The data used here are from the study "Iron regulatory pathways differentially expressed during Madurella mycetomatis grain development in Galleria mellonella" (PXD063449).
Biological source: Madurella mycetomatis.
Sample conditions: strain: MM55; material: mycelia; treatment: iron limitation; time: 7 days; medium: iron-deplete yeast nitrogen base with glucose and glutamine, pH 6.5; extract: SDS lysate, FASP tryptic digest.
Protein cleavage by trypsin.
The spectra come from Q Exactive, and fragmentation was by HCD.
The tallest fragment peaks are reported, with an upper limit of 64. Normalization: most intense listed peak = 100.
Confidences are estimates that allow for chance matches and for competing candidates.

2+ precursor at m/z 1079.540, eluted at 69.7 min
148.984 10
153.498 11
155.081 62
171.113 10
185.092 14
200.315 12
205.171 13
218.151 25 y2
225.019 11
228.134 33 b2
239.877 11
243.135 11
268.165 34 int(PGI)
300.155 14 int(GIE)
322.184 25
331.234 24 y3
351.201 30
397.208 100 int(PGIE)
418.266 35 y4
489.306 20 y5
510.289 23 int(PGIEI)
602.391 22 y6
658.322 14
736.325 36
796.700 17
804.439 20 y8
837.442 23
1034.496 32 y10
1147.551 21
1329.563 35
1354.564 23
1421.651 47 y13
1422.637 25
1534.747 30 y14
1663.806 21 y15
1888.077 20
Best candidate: VQPGIEIC[Carbamidomethyl]NLDDSDLASLAK (99%)
Chemical formula: C91H152N24O34S | Monoisotopic mass: 2157.0623 Da | Share of listed intensity explained: 52% | Backbone bonds with an ion: 11 of 19 | Protein: Saccharopine dehydrogenase-like oxidoreductase (MMYC01_200266, A0A175WHN5) | Organism: Madurella mycetomatis | Measured neutral mass: 2157.065 Da | Residues the ladder does not order: V1-Q2, P3-I5, C8-L10, S13-D14, A19-K20